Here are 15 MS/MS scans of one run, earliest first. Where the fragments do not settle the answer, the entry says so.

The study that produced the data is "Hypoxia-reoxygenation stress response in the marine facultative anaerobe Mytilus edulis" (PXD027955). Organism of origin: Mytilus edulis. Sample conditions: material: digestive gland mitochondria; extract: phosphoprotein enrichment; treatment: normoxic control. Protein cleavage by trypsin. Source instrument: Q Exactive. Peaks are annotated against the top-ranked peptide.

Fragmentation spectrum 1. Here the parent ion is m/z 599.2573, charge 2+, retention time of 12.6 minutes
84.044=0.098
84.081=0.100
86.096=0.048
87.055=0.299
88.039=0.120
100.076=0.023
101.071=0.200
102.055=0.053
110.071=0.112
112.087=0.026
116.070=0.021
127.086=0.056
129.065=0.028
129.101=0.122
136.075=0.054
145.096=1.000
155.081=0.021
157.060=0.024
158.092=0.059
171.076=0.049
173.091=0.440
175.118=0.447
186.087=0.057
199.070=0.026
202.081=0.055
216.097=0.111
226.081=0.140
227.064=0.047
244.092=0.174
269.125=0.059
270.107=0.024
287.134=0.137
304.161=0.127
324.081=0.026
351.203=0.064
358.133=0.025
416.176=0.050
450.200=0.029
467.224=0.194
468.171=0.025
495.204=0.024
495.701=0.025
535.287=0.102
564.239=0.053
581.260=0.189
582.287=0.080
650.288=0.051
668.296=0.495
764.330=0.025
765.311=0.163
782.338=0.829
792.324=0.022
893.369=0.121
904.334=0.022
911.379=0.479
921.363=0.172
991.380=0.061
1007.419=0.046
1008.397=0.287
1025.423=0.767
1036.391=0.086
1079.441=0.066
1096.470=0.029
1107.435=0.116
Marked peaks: no ion series assigned
Candidate: no peptide assigned

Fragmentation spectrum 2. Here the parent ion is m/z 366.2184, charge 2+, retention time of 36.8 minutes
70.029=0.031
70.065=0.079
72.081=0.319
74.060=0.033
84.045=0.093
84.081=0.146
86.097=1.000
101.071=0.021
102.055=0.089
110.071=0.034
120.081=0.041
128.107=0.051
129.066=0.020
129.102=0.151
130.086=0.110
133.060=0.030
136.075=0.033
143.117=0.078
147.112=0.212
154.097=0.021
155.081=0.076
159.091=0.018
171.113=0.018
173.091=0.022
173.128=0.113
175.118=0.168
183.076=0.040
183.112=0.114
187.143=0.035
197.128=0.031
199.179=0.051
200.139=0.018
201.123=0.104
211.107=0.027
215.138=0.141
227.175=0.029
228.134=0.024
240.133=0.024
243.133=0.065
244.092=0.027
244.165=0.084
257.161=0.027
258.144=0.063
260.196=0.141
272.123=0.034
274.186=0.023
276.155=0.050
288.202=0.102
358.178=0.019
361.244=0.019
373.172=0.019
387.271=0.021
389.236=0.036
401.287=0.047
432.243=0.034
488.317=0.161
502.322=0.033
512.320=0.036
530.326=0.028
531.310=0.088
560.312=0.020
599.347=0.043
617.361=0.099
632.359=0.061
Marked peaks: no ion series assigned
Candidate: no confident match

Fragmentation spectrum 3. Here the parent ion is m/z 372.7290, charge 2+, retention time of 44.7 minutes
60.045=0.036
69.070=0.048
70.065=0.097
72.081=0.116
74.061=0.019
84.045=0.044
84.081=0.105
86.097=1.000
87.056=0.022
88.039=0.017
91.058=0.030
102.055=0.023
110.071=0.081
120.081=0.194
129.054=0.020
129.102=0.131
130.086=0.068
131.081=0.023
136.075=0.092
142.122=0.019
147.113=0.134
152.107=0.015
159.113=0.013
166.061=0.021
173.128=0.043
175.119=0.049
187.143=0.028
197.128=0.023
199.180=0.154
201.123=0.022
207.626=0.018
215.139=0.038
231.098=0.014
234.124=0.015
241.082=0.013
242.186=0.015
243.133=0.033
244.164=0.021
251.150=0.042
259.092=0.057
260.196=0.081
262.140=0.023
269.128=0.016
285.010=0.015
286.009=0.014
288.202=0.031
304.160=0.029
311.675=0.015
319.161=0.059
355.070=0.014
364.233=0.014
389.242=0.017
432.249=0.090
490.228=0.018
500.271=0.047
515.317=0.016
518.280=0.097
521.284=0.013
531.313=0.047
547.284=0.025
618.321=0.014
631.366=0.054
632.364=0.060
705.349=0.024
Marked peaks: no ion series assigned
Candidate: unassigned

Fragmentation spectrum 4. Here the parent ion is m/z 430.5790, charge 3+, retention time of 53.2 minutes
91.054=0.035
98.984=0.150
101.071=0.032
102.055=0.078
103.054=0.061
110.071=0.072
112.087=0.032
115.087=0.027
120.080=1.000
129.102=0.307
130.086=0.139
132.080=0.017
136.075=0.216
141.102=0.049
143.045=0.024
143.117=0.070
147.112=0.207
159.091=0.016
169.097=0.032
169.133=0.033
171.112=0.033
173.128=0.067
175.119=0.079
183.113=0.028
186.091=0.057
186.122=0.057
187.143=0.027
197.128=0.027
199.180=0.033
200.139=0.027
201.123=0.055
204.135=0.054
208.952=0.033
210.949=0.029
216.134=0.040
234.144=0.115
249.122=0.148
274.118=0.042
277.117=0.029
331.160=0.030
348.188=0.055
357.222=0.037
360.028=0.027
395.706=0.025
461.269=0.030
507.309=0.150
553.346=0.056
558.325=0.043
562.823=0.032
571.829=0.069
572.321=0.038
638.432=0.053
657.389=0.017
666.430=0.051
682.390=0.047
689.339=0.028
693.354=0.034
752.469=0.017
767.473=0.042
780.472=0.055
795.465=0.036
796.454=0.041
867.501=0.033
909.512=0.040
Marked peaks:
102.06 → Imm-E
112.09 → Imm-R-NH3
120.08 → Imm-F
129.10 → y1-H2O
130.09 → y1-NH3
147.11 → y1
169.13 → PV-CO internal
173.13 → SL-CO internal
183.11 → SL-H2O internal
197.13 → PV internal
201.12 → SL internal
216.13 → y2-H2O
234.14 → y2
249.12 → a2
277.12 → b2
331.16 → y3-NH3
348.19 → y3
357.22 → SLR internal
461.27 → y4
507.31 → y9 2+
562.82 → y10-H2O 2+
571.83 → y10 2+
657.39 → y6
796.45 → y7-NH3
Candidate: FESLRPVINSK
Probability correct: 98%
Other candidates: none
PTMs: none
Share of listed intensity explained: 59%

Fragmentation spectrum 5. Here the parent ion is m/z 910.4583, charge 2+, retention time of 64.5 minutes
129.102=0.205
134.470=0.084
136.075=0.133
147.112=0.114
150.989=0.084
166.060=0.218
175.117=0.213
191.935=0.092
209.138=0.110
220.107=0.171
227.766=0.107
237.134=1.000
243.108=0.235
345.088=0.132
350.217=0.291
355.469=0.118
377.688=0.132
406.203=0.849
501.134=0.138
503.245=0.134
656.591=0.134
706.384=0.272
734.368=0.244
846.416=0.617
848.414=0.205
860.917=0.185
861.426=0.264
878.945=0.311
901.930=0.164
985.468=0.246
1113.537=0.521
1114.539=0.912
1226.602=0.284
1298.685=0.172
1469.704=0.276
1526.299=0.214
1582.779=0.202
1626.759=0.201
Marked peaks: no ion series assigned
Candidate: not identified
A peptide near this m/z would explain some peaks: VHLENLGAHDIVDGSSR, 2+, precursor 909.96. Ions: y1 175.12, b2 237.13, b3 350.22, y4 406.20, b6 706.38, y8 848.41, y9 985.47, b12 1298.69, y14 1469.70, y15 1582.78

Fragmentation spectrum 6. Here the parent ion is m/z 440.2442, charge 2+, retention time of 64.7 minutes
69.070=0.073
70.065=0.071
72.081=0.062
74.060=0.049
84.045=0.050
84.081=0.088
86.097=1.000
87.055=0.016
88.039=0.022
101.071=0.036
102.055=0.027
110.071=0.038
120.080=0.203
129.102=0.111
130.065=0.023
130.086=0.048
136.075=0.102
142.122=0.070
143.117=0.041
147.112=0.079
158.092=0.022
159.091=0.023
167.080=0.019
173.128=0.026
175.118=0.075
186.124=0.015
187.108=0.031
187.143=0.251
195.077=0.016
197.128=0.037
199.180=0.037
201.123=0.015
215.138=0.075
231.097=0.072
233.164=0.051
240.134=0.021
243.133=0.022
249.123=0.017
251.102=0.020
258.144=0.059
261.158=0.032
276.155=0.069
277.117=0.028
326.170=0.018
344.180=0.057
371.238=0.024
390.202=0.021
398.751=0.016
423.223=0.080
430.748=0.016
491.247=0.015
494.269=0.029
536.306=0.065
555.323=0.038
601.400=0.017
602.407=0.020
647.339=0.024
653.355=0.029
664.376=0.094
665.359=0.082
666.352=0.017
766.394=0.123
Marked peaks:
74.06 → Imm-T
84.05 → Imm-E-H2O
84.08 → Imm-K-NH3
86.10 → Imm-L/I
102.06 → Imm-E
120.08 → Imm-F
129.10 → y1-H2O
130.09 → y1-NH3
147.11 → y1
187.14 → a2
197.13 → b2-H2O
215.14 → b2
231.10 → TE internal
233.16 → LF-CO internal
243.13 → EL internal
249.12 → FE-CO internal
258.14 → y2-H2O
261.16 → LF internal
276.16 → y2
277.12 → FE internal
326.17 → b3-H2O
344.18 → b3
390.20 → ELF internal
423.22 → y3
491.25 → TELF internal
536.31 → y4
647.34 → y5-H2O
766.39 → y6
Candidate: ITELFEK
Probability correct: 95%
Other candidates: none
PTMs: none
Share of listed intensity explained: 69%

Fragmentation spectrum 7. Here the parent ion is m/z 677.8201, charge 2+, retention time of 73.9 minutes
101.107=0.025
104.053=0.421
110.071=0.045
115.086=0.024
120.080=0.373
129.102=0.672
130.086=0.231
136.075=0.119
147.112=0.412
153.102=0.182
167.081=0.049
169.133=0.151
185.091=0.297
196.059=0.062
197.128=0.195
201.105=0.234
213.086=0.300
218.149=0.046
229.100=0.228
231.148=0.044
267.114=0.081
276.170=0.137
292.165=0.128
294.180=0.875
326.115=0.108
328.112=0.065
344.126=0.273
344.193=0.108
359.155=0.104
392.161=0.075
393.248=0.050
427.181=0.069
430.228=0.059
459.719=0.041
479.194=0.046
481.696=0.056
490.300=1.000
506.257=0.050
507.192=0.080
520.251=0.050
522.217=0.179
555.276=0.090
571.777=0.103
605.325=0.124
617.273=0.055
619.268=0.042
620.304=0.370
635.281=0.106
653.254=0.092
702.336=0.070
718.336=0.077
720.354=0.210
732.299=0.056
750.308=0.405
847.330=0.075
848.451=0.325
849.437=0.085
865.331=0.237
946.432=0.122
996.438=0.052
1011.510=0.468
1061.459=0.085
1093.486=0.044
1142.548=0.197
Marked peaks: no ion series assigned
Candidate: not identified

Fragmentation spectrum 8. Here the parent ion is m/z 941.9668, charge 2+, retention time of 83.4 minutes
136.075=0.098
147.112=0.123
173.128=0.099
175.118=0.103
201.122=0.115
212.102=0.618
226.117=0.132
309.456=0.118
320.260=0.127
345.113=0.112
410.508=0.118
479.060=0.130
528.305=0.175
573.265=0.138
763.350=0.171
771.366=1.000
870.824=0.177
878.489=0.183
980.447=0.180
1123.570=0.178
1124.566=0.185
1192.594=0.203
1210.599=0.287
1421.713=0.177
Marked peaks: no ion series assigned
Candidate: none found

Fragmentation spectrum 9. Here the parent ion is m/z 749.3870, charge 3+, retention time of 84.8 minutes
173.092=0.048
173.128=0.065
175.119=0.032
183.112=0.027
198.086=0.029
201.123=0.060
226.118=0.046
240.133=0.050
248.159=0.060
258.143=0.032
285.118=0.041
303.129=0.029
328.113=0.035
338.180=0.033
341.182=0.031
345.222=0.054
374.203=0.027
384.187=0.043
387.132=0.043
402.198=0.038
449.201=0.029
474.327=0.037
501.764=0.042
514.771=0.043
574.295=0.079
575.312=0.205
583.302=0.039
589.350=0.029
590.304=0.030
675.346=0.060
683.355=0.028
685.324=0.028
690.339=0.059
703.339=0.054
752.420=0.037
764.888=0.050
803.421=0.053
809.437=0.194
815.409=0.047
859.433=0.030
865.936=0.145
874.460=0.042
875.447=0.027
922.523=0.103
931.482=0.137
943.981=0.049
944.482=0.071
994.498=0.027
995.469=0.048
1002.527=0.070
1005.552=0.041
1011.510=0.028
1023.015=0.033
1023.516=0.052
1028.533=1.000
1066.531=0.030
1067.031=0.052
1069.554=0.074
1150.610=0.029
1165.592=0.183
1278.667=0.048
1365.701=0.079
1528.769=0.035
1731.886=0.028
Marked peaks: no ion series assigned
Candidate: no peptide assigned
A peptide near this m/z would explain some peaks: TAEQM(+15.99)LGYDLITK, 2+, precursor 749.88. Ions: b2 173.09, y2 248.16, y4 474.33, y6 752.42, y7 809.44, y8 922.52, y9 1069.55

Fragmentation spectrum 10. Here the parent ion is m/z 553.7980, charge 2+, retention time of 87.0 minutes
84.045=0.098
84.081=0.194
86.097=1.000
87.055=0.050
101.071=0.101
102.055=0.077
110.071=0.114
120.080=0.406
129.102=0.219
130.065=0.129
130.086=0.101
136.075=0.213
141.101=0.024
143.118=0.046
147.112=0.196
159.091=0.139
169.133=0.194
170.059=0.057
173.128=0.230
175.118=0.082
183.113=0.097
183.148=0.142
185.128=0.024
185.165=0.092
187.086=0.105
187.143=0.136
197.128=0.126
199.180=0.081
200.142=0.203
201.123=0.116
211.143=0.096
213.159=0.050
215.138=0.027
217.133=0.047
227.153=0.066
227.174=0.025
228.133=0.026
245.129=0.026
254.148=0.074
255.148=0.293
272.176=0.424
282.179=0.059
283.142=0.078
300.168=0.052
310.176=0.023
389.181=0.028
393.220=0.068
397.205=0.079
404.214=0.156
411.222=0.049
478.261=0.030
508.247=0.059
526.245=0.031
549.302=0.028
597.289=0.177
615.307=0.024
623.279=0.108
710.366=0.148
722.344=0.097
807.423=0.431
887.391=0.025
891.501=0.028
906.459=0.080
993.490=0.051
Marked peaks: no ion series assigned
Candidate: no reliable match

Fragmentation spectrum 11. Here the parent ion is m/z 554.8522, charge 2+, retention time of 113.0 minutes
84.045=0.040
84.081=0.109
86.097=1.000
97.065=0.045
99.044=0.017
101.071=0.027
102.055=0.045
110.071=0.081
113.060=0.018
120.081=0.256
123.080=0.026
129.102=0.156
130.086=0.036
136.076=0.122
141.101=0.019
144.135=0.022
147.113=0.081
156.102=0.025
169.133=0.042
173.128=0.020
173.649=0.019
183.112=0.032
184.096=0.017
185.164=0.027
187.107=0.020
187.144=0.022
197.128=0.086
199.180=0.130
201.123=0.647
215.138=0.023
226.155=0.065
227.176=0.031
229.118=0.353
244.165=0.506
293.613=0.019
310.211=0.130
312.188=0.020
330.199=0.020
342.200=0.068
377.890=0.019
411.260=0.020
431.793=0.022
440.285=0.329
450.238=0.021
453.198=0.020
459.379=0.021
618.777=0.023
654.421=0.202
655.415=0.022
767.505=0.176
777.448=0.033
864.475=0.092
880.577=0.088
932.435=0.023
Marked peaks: no ion series assigned
Candidate: none found

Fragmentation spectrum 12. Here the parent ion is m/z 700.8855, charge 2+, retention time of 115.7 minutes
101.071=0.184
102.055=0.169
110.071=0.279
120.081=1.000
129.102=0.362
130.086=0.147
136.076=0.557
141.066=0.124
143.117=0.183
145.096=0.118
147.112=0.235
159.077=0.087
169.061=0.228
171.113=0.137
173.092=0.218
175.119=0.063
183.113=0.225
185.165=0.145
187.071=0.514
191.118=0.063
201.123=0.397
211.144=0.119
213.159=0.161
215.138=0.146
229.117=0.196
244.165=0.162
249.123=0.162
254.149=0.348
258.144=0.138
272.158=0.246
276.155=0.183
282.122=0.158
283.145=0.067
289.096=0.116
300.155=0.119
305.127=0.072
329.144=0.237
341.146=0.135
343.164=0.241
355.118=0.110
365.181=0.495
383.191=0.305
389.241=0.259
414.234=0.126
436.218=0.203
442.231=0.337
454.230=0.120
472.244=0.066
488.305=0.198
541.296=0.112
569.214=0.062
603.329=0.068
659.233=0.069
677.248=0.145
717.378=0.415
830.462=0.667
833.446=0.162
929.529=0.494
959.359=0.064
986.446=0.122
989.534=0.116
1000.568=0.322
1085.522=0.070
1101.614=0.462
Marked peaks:
102.06 → Imm-E
129.10 → y1-H2O
130.09 → y1-NH3
147.11 → y1
258.14 → y2-H2O
276.16 → y2
389.24 → y3
454.23 → b5-H2O
472.24 → b5
488.31 → y4
603.33 → y5
830.46 → y7
929.53 → y8
Candidate: SVSTPVNIDVLEK
Probability correct: 90%
Other candidates: none
PTMs: none
Share of listed intensity explained: 22%

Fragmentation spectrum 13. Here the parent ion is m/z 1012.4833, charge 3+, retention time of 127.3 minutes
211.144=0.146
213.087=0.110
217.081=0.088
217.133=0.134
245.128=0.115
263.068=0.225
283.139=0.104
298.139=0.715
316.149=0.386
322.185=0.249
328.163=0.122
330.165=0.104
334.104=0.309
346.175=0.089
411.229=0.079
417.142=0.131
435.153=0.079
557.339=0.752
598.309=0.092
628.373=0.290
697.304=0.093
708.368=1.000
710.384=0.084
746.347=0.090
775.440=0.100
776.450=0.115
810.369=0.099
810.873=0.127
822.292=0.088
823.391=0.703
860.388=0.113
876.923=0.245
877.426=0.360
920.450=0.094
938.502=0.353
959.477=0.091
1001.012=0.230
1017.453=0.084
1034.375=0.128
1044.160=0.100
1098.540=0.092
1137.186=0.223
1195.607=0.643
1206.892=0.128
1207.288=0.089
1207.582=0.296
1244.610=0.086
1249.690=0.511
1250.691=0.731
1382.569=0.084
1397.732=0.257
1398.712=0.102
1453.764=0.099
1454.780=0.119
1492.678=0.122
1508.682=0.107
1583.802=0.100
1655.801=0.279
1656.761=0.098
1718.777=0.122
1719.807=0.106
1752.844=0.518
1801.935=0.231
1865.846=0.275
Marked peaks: no ion series assigned
Candidate: no reliable match

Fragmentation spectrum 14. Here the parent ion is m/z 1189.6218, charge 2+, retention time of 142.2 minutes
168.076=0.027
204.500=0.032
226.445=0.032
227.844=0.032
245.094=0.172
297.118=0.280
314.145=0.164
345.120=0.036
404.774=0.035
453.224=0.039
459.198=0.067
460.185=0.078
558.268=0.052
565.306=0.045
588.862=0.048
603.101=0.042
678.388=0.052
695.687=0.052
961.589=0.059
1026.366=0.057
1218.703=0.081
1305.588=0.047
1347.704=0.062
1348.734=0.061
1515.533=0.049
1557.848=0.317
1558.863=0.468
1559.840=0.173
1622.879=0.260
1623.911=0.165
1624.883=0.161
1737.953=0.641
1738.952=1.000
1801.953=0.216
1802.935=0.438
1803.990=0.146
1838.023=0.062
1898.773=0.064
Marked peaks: no ion series assigned
Candidate: none found

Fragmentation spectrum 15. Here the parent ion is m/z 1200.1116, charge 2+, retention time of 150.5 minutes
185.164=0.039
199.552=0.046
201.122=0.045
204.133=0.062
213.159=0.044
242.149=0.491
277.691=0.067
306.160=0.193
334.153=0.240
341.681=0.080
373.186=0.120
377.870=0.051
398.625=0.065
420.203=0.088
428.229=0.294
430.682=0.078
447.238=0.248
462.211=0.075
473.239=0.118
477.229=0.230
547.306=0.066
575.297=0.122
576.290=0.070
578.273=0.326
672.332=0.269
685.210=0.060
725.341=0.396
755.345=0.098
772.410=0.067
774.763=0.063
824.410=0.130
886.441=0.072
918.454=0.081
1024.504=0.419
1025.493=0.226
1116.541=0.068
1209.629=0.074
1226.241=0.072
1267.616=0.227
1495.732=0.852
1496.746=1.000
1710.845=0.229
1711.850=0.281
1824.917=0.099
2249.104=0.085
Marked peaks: no ion series assigned
Candidate: no peptide assigned